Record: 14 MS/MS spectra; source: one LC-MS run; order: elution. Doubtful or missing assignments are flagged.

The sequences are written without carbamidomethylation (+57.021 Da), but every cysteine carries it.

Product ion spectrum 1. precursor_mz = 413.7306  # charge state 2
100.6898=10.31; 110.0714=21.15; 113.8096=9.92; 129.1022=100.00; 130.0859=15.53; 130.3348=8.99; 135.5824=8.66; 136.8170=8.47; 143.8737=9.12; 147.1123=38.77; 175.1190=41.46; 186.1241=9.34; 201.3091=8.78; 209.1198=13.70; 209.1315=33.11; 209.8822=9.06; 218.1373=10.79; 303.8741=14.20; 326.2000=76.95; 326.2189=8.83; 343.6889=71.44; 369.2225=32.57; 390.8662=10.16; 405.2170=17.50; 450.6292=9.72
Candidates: no confident match

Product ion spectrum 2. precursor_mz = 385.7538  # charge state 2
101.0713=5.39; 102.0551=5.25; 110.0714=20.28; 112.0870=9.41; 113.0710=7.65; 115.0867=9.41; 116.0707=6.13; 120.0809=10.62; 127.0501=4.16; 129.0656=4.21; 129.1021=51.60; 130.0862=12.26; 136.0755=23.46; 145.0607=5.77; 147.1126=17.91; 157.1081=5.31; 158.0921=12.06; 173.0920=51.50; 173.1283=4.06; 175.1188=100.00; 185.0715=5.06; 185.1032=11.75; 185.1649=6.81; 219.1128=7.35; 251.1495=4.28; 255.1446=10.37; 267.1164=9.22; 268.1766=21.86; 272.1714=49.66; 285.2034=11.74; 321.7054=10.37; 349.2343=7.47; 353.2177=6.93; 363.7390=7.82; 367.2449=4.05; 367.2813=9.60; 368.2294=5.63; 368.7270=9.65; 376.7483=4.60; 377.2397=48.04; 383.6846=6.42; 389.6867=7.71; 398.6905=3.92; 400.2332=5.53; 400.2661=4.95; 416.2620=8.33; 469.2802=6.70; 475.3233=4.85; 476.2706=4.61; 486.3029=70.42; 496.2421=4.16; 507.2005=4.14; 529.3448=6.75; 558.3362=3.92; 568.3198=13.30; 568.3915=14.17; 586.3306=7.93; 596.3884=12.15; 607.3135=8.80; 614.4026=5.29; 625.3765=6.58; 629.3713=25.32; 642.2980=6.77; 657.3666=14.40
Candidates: no peptide assigned

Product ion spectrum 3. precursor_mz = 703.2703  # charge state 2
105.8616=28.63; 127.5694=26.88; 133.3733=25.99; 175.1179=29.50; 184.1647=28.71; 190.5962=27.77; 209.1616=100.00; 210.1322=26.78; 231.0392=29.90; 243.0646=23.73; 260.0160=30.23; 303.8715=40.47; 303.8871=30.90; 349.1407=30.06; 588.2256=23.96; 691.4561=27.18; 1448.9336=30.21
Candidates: no reliable match

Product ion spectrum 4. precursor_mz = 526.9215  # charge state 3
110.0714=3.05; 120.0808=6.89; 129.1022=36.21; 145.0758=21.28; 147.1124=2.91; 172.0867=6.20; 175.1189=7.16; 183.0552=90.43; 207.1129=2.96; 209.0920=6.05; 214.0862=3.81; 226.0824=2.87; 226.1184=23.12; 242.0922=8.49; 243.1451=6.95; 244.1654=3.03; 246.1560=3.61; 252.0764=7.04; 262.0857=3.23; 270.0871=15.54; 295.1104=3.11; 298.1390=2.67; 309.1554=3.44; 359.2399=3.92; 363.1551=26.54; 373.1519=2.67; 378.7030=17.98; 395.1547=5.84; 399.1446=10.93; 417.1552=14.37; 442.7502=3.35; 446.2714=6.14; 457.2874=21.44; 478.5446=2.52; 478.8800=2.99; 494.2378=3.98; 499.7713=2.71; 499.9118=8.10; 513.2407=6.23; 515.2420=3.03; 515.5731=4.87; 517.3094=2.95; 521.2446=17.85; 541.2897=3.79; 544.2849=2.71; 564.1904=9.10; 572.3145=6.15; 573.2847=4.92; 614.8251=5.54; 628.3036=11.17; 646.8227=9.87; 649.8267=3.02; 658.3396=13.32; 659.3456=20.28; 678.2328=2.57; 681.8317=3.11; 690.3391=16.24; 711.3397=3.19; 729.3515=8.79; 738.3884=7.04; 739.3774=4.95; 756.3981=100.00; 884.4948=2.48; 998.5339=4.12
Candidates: not identified

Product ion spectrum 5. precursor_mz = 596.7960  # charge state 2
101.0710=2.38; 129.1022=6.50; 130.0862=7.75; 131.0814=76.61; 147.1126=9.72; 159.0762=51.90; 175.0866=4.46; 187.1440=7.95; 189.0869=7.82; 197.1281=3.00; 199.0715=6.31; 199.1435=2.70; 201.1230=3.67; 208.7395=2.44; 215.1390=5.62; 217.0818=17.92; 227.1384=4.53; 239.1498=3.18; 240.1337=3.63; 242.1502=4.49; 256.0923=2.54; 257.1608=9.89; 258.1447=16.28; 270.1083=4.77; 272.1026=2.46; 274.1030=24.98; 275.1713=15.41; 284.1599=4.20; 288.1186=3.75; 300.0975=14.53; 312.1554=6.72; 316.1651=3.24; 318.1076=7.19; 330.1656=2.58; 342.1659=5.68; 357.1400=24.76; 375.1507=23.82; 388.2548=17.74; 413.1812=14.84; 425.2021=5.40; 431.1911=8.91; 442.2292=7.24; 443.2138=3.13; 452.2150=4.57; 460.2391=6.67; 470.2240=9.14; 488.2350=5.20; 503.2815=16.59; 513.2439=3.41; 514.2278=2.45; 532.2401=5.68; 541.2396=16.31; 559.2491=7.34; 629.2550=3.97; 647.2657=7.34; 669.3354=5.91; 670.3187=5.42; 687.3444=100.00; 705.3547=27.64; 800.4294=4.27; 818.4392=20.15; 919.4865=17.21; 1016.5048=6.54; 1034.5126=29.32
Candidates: none found

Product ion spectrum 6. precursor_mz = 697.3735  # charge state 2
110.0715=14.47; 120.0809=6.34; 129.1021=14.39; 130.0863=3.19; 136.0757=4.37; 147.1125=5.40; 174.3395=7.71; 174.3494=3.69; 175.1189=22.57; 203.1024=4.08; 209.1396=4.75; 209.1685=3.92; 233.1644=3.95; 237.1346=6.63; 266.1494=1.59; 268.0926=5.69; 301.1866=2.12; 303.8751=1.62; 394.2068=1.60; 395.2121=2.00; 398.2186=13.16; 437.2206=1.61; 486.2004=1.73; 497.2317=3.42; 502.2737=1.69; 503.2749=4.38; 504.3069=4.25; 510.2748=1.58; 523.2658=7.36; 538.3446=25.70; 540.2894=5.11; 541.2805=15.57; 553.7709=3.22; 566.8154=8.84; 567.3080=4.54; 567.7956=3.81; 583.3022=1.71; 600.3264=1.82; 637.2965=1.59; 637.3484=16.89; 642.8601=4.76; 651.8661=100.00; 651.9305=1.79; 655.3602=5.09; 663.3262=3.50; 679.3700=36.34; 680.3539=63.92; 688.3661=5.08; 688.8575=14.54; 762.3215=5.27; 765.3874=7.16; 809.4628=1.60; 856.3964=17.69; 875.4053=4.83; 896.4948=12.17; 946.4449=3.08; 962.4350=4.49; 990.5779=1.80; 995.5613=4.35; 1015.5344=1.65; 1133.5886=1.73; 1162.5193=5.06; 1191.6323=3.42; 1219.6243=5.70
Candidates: no reliable match

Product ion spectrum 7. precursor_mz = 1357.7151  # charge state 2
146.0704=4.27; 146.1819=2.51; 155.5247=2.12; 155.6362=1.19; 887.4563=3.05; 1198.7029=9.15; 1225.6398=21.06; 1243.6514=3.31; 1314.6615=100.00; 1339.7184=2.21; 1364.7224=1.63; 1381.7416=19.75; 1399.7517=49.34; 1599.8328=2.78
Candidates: none found

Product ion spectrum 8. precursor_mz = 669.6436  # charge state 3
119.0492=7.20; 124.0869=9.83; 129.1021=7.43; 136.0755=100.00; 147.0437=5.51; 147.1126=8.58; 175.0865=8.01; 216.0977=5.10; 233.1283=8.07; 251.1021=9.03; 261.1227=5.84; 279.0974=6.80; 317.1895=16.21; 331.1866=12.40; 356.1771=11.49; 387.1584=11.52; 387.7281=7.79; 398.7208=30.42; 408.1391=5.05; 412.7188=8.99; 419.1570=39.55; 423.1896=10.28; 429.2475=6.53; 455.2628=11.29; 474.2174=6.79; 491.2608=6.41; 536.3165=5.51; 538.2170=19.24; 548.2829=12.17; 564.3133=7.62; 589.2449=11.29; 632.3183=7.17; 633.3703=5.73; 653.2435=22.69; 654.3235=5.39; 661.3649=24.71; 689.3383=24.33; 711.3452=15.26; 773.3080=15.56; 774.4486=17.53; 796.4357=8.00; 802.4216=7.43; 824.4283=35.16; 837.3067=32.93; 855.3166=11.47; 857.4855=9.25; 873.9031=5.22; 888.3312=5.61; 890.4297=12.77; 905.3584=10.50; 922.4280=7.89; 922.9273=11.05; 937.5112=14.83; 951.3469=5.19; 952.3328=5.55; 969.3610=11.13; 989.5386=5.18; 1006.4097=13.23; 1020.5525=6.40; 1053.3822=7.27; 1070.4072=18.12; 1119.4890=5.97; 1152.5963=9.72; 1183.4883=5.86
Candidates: no confident match

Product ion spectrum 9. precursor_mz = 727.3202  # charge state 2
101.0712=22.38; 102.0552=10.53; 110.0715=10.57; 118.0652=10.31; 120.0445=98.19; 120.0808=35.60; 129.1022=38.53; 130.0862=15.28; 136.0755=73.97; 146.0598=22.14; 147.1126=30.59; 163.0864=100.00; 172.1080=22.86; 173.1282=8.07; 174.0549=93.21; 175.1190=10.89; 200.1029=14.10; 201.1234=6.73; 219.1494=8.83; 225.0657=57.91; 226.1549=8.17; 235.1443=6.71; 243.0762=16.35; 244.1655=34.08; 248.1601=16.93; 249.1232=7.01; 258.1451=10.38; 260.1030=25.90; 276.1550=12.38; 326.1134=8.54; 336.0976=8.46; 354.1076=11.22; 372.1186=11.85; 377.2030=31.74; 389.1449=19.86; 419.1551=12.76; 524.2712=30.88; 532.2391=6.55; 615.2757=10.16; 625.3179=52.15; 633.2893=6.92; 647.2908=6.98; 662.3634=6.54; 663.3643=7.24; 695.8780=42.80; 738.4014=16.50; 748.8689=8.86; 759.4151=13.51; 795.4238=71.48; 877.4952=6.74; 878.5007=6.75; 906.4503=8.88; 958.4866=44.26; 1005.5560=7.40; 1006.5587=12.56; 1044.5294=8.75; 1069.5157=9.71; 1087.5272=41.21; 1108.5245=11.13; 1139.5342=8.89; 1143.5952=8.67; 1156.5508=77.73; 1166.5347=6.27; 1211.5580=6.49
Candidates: unidentified

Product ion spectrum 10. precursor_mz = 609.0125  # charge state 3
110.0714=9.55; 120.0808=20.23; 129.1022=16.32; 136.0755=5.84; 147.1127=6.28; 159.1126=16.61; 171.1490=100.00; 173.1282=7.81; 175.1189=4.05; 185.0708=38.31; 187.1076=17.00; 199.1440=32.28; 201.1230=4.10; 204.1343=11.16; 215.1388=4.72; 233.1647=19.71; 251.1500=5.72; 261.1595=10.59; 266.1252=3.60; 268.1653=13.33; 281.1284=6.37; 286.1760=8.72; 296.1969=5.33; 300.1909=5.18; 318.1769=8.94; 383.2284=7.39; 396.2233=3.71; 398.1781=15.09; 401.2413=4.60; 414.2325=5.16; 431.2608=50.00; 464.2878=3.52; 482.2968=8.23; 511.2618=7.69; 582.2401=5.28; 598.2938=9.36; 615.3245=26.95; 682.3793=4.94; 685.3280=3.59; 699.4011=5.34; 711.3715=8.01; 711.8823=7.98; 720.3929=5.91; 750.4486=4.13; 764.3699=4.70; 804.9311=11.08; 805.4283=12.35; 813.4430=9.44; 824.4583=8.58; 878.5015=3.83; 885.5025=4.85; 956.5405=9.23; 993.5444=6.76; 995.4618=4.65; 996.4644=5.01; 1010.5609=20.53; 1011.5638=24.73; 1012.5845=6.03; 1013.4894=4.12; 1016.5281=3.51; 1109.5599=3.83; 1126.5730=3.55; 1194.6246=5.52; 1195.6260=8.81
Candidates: unknown

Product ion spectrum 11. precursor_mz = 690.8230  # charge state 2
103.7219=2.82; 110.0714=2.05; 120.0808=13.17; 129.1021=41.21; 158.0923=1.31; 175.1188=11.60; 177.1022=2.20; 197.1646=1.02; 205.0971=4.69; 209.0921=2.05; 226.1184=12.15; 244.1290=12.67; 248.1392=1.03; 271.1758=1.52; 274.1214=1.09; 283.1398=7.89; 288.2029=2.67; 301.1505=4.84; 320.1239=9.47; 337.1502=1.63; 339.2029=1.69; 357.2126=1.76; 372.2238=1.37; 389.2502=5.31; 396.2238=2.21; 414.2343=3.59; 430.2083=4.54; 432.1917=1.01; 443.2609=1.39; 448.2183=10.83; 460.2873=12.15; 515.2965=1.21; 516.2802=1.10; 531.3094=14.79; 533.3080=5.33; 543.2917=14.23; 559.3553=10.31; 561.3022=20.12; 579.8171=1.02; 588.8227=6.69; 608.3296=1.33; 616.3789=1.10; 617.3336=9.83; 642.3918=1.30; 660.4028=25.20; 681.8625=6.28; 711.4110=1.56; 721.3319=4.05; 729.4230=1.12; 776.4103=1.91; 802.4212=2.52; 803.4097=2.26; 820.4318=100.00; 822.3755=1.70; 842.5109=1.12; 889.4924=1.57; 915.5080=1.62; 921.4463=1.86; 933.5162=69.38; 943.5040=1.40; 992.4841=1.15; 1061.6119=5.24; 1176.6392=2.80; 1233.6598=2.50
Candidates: none found

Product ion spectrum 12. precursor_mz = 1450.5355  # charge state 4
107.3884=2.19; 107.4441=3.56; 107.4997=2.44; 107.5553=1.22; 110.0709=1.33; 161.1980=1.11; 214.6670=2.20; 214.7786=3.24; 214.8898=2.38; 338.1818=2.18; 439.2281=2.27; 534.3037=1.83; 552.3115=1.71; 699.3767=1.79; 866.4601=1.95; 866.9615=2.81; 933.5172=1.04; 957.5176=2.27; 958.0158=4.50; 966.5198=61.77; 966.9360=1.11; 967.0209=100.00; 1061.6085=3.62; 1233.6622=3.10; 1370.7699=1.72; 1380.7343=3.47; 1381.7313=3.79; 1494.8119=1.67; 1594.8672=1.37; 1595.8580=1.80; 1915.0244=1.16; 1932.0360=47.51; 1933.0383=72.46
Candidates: no confident match

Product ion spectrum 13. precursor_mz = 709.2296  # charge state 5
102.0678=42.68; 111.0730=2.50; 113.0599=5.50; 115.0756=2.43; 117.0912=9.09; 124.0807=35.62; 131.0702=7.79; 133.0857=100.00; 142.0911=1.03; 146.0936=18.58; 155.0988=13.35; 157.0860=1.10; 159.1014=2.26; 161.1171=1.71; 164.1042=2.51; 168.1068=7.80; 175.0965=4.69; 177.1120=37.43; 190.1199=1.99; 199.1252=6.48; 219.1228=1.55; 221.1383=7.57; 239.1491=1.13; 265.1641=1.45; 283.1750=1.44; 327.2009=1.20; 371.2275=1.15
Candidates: unidentified

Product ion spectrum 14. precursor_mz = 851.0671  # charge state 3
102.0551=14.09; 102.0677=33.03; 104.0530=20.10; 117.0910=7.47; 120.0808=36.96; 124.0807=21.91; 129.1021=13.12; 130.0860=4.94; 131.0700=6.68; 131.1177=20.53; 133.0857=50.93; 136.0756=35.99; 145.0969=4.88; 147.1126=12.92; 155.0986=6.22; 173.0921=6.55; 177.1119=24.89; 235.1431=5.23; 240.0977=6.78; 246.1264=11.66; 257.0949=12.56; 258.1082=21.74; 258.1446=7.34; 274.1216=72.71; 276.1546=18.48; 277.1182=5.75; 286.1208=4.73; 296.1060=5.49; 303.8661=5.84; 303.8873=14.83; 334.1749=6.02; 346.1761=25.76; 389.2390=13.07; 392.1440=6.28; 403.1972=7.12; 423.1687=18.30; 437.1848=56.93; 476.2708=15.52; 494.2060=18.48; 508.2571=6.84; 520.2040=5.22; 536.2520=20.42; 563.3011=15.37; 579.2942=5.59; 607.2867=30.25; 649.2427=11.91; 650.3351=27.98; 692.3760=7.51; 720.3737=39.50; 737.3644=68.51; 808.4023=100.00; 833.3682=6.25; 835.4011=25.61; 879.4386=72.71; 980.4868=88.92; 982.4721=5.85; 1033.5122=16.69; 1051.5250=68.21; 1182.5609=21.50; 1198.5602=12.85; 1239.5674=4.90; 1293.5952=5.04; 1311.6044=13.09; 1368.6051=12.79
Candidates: unidentified

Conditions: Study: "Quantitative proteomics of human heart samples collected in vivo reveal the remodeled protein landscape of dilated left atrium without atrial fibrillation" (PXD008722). organism=Homo sapiens. Sample conditions: material: right atrium biopsy; clinical group: mitral valve regurgitation; fraction: 6. Digestion of the proteins employed trypsin. Spectra were acquired by HCD fragmentation; the instrument was Q Exactive.